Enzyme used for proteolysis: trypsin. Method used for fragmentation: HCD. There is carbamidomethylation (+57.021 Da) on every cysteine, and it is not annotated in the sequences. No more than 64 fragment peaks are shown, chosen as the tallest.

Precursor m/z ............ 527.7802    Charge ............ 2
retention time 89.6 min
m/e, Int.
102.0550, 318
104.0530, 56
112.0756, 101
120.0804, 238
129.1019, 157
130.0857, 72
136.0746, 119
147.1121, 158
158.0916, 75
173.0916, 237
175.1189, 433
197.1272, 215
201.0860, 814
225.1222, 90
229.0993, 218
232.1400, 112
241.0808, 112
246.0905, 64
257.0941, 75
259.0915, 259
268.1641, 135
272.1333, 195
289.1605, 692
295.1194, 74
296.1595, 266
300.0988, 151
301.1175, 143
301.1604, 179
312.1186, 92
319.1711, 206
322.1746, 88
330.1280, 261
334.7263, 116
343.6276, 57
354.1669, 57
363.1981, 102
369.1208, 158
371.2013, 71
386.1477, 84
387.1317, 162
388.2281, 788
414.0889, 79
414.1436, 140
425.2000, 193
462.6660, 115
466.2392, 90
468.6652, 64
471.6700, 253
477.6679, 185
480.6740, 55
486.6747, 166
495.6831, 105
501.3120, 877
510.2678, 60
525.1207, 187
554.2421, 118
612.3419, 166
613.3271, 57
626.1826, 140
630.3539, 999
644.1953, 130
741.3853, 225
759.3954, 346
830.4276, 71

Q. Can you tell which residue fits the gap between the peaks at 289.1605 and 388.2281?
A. The separation is 99.0676, consistent with valine (V) at residue mass 99.0684.

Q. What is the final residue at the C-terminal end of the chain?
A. R, that is, arginine.

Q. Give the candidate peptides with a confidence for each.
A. (pyro)-QLAEELVNR (99%)

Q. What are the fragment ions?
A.
  175.1189 y1
  289.1605 y2
  388.2281 y3
  501.3120 y4
  630.3539 y5
  759.3954 y6
  830.4276 y7
  225.1222 b2
  296.1595 b3
  425.2000 b4
  554.2421 b5
  158.0916 y1-NH3
  272.1333 y2-NH3
  371.2013 y3-NH3
  612.3419 y5-H2O
  613.3271 y5-NH3
  741.3853 y6-H2O
  197.1272 a2
  268.1641 a3
  173.0916 int AE-CO
  201.0860 int AE
  241.0808 int EE-H2O
  259.0915 int EE
  312.1186 int AEE-H2O
  330.1280 int AEE
  102.0550 immonium E

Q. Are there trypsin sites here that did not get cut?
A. Zero.

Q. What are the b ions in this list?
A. b2, b3, b4 and b5.